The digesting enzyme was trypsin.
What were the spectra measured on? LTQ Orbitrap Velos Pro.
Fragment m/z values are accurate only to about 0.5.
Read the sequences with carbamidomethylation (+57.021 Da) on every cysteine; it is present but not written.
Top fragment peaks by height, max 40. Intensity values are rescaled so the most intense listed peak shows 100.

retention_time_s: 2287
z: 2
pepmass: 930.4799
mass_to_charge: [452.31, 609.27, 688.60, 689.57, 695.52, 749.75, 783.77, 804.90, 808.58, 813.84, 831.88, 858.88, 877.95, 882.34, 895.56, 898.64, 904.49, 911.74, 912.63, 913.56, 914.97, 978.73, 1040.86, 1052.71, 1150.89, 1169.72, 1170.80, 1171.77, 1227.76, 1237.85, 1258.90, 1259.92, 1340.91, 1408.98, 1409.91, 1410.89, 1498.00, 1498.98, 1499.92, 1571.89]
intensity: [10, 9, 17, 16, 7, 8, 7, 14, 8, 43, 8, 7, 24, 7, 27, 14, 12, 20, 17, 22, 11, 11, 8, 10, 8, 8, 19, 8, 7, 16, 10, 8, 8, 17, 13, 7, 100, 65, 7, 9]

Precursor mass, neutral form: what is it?
1858.945 Da, calculated as (m/z − 1.00728) × 2.

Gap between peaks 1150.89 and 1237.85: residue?
Taking the difference yields 86.96, in agreement with serine (S), residue mass 87.03.

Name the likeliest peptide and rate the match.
{"SFKPYSTAGLLQDGFTK": "99%"}

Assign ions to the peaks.
y_14	1498.00
y_14 M+1	1498.98
y_15^2	813.84
b_13	1408.98
y_12	1237.85
b_13 M+1	1409.91
y_9	978.73
b_10	1052.71
y_4	452.31
y_7	808.58
y_14^2	749.75
y_11	1150.89
y_6	695.52
a_7	783.77

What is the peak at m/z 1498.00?
The signal at m/z 1498.00 is annotated y_14: the last 14 residues (PYSTAGLLQDGFTK), charge 1+.

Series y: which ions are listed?
y4, y6, y7, y9, y11, y12, y14 and y15.

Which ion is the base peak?
m/z 1498.00: y_14, the last 14 residues (PYSTAGLLQDGFTK), charge 1+.